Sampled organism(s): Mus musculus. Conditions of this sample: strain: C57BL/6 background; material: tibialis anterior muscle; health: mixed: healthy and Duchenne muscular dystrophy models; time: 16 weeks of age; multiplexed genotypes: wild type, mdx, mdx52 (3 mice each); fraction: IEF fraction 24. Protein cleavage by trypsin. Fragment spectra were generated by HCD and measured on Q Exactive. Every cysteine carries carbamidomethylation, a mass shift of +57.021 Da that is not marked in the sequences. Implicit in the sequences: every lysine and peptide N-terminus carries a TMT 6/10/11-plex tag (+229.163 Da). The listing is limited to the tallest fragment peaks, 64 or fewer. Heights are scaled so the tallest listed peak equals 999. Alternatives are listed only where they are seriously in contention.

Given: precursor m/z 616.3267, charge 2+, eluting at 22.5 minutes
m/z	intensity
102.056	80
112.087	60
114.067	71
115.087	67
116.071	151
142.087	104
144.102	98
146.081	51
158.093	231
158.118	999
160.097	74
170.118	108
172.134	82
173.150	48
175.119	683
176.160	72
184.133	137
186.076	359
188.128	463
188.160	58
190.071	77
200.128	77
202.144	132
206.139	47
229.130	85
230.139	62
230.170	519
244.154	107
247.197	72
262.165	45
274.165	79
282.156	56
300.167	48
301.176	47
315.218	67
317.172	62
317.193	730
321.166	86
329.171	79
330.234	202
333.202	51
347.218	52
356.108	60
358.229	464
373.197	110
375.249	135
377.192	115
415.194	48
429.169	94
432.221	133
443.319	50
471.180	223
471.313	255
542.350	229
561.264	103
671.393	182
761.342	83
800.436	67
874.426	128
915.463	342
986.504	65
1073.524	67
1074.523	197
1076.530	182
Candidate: QLAEEDAAR
Estimated probability: 99%
Intensity explained: 47%
Bonds covered: 8 of 8
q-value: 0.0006
Observed mass: 1230.639 Da
What each peak is: 317.193 y3, 175.119 y1, 230.170 intact tag, 358.229 b1, 915.463 b6, 471.313 b2, 158.093 y1-NH3, 542.350 b3, 330.234 a1, 671.393 b4, 432.221 y4, 874.426 y8, 561.264 y5, 229.130 y2-NH3, 761.342 y7, 102.056 imm(E), 800.436 b5, 986.504 b7, 112.087 imm(R-NH3), 443.319 a2, 415.194 y4-NH3, 300.167 y3-NH3